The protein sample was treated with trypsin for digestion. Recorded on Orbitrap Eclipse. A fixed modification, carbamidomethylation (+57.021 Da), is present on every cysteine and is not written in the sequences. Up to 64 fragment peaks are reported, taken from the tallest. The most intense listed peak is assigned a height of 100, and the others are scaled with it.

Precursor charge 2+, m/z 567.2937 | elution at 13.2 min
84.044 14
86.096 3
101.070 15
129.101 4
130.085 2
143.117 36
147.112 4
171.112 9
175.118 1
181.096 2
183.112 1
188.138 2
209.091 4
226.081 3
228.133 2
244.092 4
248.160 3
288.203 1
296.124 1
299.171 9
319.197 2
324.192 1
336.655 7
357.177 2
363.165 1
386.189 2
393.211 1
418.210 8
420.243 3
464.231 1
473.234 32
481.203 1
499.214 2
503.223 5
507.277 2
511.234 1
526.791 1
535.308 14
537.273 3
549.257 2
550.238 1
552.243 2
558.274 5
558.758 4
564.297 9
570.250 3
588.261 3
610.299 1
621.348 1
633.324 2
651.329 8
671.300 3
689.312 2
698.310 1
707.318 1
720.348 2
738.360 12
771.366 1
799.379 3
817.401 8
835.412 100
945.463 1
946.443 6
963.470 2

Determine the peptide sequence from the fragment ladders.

The precursor is at m/z 567.2937, its charge is 2+, and its neutral mass is 1132.573 Da.

With water plus a proton (19.018) as the starting point, the y ladder from the C-terminus reads:
y1 147.112: +128.094 = K
y2 248.160: +101.048 = T
y3 319.197: +71.037 = A
y4 420.243: +101.046 = T
y5 507.277: +87.034 = S
y6 564.297: +57.020 = G
y7 651.329: +87.032 = S
y8 738.360: +87.031 = S
y9 835.412: +97.052 = P
y10 963.470: +128.058 = Q
How far from the last y ion to MH+? 170.11 = maybe A + V, or G + L/I; order not shown

b series (read from the N-terminus; start 1.007, a proton):
b2 171.112: +170.105 = maybe A + V, or G + L/I; order not shown
b3 299.171: +128.059 = Q

Partial sequence: [170.105]QPSSGSTATK.

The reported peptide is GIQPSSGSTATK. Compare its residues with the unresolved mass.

Gap 170.105 -> GI (170.106)
Calculated mass 1132.572 Da; observed 1132.573 Da.

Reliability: secure
Ion assignments: 84.044 = immonium Q-NH3 | 86.096 = immonium L/I | 101.070 = immonium Q | 129.101 = y1-H2O | 130.085 = y1-NH3 | 143.117 = a2 | 147.112 = y1 | 171.112 = b2 | 248.160 = y2 | 299.171 = b3 | 319.197 = y3 | 418.210 = y9++ | 420.243 = y4 | 473.234 = y10-H2O++ | 507.277 = y5 | 564.297 = y6 | 633.324 = y7-H2O | 651.329 = y7 | 720.348 = y8-H2O | 738.360 = y8 | 817.401 = y9-H2O | 835.412 = y9 | 945.463 = y10-H2O | 946.443 = y10-NH3 | 963.470 = y10